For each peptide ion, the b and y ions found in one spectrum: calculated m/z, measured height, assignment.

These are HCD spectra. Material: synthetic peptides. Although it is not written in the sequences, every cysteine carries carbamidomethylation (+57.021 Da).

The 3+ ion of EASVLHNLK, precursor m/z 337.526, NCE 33
511.299 : 1000 = y4
624.383 : 726 = y5
374.240 : 719 = y3
147.113 : 629 = y1
312.695 : 415 = y5^2
256.153 : 338 = y4^2
260.197 : 164 = y2
362.229 : 107 = y6^2
405.745 : 93 = y7^2
723.451 : 44 = y6
810.483 : 22 = y7

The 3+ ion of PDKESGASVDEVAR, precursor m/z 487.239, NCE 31
589.294 : 1000 = y5
772.347 : 290 = b8
474.267 : 263 = y4
775.394 : 215 = y7
688.362 : 167 = y6
175.119 : 159 = y1
345.224 : 153 = y3
685.315 : 145 = b7
470.225 : 104 = b4
386.677 : 92 = b8^2
246.156 : 87 = y2
493.725 : 80 = b10^2
213.087 : 75 = b2
681.828 : 73 = y13^2
341.182 : 51 = b3
560.267 : 49 = y11^2
295.151 : 39 = y5^2

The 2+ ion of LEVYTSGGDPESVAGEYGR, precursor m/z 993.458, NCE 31
243.134 : 1000 = b2
1064.501 : 796 = y10
342.202 : 448 = b3
652.305 : 288 = y6
395.204 : 214 = y3
1380.603 : 183 = y14
1293.571 : 179 = y13
581.268 : 178 = y5
838.405 : 132 = y8
1481.650 : 118 = y15
232.140 : 99 = y2
1236.549 : 93 = y12
751.373 : 73 = y7
175.119 : 58 = y1
1179.528 : 53 = y11
505.266 : 51 = b4
524.246 : 47 = y4
532.754 : 37 = y10^2
606.313 : 30 = b5
922.415 : 29 = b9
967.448 : 28 = y9
741.329 : 22 = y15^2
1644.714 : 21 = y16
872.395 : 15 = y17^2

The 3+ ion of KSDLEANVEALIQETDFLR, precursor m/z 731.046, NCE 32
908.447 : 1000 = y7
1057.516 : 757 = b10
1021.531 : 706 = y8
986.479 : 610 = b9
175.119 : 592 = y1
1170.600 : 543 = b11
780.389 : 522 = y6
651.346 : 457 = y5
857.436 : 438 = b8
758.368 : 295 = b7
435.271 : 204 = y3
493.743 : 174 = b9^2

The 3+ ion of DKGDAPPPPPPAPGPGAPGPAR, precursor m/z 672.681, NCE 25
438.738 : 1000 = y10^2
1140.568 : 366 = b12
876.469 : 330 = y10
389.690 : 309 = b8^2
438.217 : 260 = b9^2
341.164 : 251 = b7^2
361.701 : 214 = y8^2
1044.558 : 157 = y12
497.283 : 147 = y5
571.309 : 140 = y13^2
486.743 : 135 = b10^2
619.836 : 119 = y14^2
570.788 : 109 = b12^2
722.394 : 101 = y8
487.215 : 93 = b5
584.267 : 88 = b6
779.416 : 74 = y9
875.426 : 65 = b9
778.373 : 64 = b8
668.362 : 63 = y15^2
947.506 : 61 = y11
535.269 : 58 = b11^2
765.415 : 56 = y17^2
292.637 : 46 = b6^2
716.888 : 42 = y16^2
681.320 : 40 = b7
1294.643 : 36 = b14
760.381 : 31 = b17^2
972.479 : 28 = b10
647.825 : 23 = b14^2
1238.664 : 21 = y14
244.129 : 15 = b2
301.151 : 15 = b3
175.119 : 13 = y1

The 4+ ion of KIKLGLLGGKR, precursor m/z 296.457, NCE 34
417.257 : 1000 = y4
175.119 : 403 = y1
530.341 : 390 = y5
265.674 : 259 = y5^2
360.235 : 170 = y3
700.446 : 146 = y7
209.132 : 141 = y4^2
350.727 : 135 = y7^2
242.186 : 97 = b2
180.621 : 89 = y3^2
471.316 : 71 = y9^2
407.269 : 68 = y8^2
303.214 : 66 = y2
412.292 : 64 = b8^2
322.216 : 55 = y6^2
813.531 : 45 = y8
643.425 : 30 = y6
370.281 : 16 = b3
314.547 : 15 = y9^3
352.241 : 13 = y10^3
152.111 : 7 = y2^2
270.697 : 5 = b5^2
215.147 : 3 = y6^3
653.471 : 2 = b6
483.365 : 2 = b4
177.452 : 2 = y5^3

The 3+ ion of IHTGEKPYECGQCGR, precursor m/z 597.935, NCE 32
771.327 : 1000 = y13^2
251.150 : 792 = b2
1126.440 : 785 = y9
737.282 : 286 = y6
720.803 : 232 = y12^2
866.324 : 222 = y7
577.251 : 214 = y5
627.771 : 159 = y10^2
563.724 : 153 = y9^2
1029.388 : 133 = y8
392.171 : 76 = y3
352.198 : 71 = b3
839.857 : 67 = y14^2
520.230 : 47 = y4
369.145 : 32 = y6^2
692.293 : 28 = y11^2
1254.535 : 27 = y10
175.119 : 27 = y1
232.140 : 26 = y2
538.262 : 25 = b5

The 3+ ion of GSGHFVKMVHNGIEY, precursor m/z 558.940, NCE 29
182.081 : 1000 = y1
747.370 : 223 = b14^2
626.306 : 212 = b12^2
682.848 : 194 = b13^2
668.840 : 118 = y11^2
540.774 : 54 = b10^2
585.278 : 48 = b6
339.141 : 48 = b4
486.210 : 42 = b5
597.795 : 35 = b11^2
595.305 : 32 = y10^2
1080.541 : 12 = b10
472.245 : 11 = b9^2
943.482 : 8 = b9
145.061 : 8 = b2

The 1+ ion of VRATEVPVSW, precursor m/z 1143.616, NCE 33
557.304 : 1000 = b5
488.250 : 670 = y4
656.373 : 394 = b6
292.129 : 392 = y2
939.526 : 188 = b9
256.177 : 169 = b2
852.494 : 82 = b8
428.262 : 82 = b4
587.319 : 80 = y5
327.214 : 77 = b3
205.097 : 44 = y1
1044.547 : 29 = y9
391.198 : 24 = y3
753.425 : 23 = b7

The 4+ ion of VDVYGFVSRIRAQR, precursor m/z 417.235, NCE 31
522.955 : 1000 = y13^3
484.613 : 739 = y12^3
451.590 : 695 = y11^3
595.349 : 264 = y10^2
676.881 : 243 = y11^2
215.103 : 177 = b2
397.235 : 173 = y10^3
175.119 : 43 = y1
493.304 : 37 = y8^2
566.839 : 33 = y9^2
646.859 : 27 = b11^2
443.770 : 18 = y7^2
378.228 : 17 = y9^3
374.215 : 15 = y3
314.171 : 12 = b3
322.204 : 8 = y5^2
303.178 : 5 = y2
400.254 : 5 = y6^2
329.205 : 3 = y8^3
682.378 : 3 = b12^2
265.662 : 2 = y4^2
455.254 : 2 = b12^3

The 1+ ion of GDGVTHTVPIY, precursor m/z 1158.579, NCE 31
668.300 : 1000 = b7
767.368 : 713 = b8
567.252 : 411 = b6
392.218 : 105 = y3
977.505 : 65 = b10
430.193 : 60 = b5
729.393 : 51 = y6
491.286 : 44 = y4
864.421 : 35 = b9
329.146 : 28 = b4
830.441 : 16 = y7
986.531 : 10 = y9
230.077 : 8 = b3
173.056 : 5 = b2

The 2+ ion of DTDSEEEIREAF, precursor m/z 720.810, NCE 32
893.436 : 1000 = y7
522.267 : 764 = y4
217.082 : 679 = b2
635.351 : 663 = y5
1109.511 : 619 = y9
764.394 : 599 = y6
1224.538 : 519 = y10
1022.479 : 510 = y8
166.086 : 395 = y1
332.109 : 314 = b3
419.141 : 171 = b4
1204.496 : 119 = b10
237.123 : 94 = y2
1075.454 : 94 = b9
1275.534 : 86 = b11
548.183 : 75 = b5
806.269 : 55 = b7
677.226 : 54 = b6
538.231 : 35 = b9^2
602.752 : 19 = b10^2
366.166 : 14 = y3

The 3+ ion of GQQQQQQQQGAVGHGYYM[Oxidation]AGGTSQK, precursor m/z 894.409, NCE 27
800.365 : 1000 = y16^2
1056.482 : 921 = y20^2
686.801 : 844 = y13^2
992.453 : 777 = y19^2
1120.511 : 743 = y21^2
186.087 : 717 = b2
1121.493 : 682 = y10
314.146 : 640 = b3
928.423 : 625 = y18^2
864.394 : 609 = y17^2
1184.540 : 599 = y22^2
442.204 : 424 = b4
736.335 : 423 = y14^2
570.263 : 365 = b5
1248.570 : 331 = y23^2
1178.515 : 285 = y11
698.322 : 239 = b6
1372.595 : 189 = y13
577.294 : 171 = y6
795.367 : 162 = y8
771.854 : 161 = y15^2
826.380 : 158 = b7
958.430 : 157 = y9
658.290 : 157 = y12^2
648.331 : 147 = y7
1082.497 : 117 = b9
362.203 : 113 = y3
752.356 : 106 = b14^2
862.398 : 105 = b16^2
1309.624 : 84 = b12
1315.574 : 65 = y12
954.439 : 64 = b8
147.113 : 64 = y1
1599.722 : 53 = y16
1210.556 : 52 = b11
463.251 : 51 = y4
520.273 : 51 = y5

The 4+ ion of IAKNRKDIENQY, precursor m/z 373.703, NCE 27
534.812 : 1000 = b9^2
591.833 : 864 = b10^2
394.891 : 576 = b10^3
182.081 : 560 = y1
413.748 : 335 = b7^2
185.128 : 238 = b2
470.290 : 154 = b8^2
437.577 : 108 = b11^3
276.168 : 81 = b7^3
826.489 : 61 = b7
356.877 : 37 = b9^3
313.863 : 28 = b8^3